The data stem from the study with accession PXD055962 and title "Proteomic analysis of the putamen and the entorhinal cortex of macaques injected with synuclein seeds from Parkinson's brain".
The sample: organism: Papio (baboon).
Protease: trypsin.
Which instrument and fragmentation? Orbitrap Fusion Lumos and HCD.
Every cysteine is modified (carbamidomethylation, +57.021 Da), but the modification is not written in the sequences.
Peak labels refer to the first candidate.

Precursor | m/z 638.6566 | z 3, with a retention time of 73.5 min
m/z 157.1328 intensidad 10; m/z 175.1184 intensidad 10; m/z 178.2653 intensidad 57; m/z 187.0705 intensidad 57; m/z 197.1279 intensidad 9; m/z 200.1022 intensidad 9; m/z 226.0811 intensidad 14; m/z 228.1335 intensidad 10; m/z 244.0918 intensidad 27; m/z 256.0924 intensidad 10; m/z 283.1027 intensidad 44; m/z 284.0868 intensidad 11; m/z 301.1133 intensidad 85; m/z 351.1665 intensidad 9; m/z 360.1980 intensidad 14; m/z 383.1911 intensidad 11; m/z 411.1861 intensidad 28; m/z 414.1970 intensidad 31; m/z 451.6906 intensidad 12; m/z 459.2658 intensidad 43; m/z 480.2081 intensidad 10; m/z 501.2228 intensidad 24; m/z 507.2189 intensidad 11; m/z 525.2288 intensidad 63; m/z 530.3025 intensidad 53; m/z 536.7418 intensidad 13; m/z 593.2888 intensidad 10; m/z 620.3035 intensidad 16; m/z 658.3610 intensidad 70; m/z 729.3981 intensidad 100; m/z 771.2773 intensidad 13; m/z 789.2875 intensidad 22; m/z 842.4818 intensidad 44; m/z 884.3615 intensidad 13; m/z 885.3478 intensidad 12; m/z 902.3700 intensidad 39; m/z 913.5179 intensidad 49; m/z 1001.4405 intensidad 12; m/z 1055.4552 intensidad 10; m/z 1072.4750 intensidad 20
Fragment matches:
175.12 y1 +R
360.20 y3 +NA
459.27 y4 +V
530.30 y5 +A
658.36 y6 +Q
729.40 y7 +A
842.48 y8 +L
913.52 y9 +A
244.09 b2 +NE
789.29 b7
902.37 b8 +L
1001.44 b9 +V
1072.48 b10 +A
226.08 b2-18
771.28 b7-18
884.36 b8-18
885.35 b8-17
1055.46 b10-17
187.07 internal-DA
200.10 internal-AQ
Proposed peptide: NEEDATELVALAQAVNAR
Confidence: confident
Modified residues: none
Formula: C79H132N24O31
Monoisotopic mass: 1912.9490 Da
Precursor mass error: -0.6 ppm
Intensity explained: 57%
Backbone bonds with an ion: 11 of 17
Order not fixed by the main ion series: N1-E2, E3-E7, N16-A17